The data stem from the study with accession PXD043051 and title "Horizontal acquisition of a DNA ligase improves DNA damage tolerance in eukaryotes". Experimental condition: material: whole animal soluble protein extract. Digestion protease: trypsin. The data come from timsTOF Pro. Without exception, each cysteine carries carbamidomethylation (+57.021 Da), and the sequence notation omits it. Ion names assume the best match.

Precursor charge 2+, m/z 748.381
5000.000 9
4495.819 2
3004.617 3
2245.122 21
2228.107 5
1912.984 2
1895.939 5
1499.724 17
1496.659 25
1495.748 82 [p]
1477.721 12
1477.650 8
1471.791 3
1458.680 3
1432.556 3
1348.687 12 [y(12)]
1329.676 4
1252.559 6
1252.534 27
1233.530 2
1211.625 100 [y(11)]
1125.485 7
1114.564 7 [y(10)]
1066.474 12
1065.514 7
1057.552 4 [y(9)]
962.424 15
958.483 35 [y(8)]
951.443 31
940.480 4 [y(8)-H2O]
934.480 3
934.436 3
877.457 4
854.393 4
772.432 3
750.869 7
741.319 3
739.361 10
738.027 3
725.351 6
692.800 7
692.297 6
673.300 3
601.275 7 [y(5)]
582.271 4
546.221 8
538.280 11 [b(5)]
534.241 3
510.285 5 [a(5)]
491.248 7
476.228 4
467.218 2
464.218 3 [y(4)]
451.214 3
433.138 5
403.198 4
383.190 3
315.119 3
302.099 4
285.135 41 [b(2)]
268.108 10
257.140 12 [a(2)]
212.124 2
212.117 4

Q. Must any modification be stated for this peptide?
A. Modifications to report: none.

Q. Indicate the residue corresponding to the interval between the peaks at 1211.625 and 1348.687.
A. It works out to 137.062, which fits histidine (H) (residue mass 137.059).

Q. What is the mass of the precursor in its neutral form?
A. With 1.00728 as the proton mass, (m/z − 1.00728) × 2 = 1494.747 Da.

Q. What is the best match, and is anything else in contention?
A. FHPGVPIFHEGMK [firm, 99%]
Looks chimeric with: IMGEDPESFTQDK [z=2] - y(4) 491.25, b(5) 546.22, y(6) 725.35, y(7) 854.39, y(8) 951.44, y(9) 1066.47, y(11) 1252.53